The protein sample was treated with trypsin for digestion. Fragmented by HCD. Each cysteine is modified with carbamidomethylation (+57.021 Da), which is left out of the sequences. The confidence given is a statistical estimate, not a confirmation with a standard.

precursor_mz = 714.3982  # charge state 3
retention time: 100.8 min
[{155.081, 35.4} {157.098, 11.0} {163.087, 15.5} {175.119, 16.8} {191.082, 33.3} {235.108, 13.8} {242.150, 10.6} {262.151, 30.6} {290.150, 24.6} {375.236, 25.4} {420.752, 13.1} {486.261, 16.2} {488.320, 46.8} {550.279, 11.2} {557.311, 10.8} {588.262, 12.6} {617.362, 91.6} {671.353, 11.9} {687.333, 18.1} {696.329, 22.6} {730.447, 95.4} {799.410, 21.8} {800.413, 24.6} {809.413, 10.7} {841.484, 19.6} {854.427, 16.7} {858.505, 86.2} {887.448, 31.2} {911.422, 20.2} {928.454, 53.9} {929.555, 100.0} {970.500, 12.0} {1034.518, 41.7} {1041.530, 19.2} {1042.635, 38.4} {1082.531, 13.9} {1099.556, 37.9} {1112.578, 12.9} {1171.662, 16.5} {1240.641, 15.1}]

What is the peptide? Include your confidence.
1) [+43.0058]-KPIFQANQELAQLELISR (0.99)

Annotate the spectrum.
y_1 175.119, internal QL 242.150, y_2 262.151, y_3 375.236, y_7-H2O^2+ 420.752, y_4 488.320, b_9^2+ 550.279, internal PIFQA 557.311, y_5 617.362, internal PIFQAN 671.353, y_6 730.447, y_7-NH3 841.484, y_7 858.505, b_8 970.500, y_9 1042.635, b_9-NH3 1082.531, b_9 1099.556, y_10 1171.662

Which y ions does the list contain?
y1, y2, y3, y4, y5, y6, y7, y9 and y10.

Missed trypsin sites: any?
No site was missed.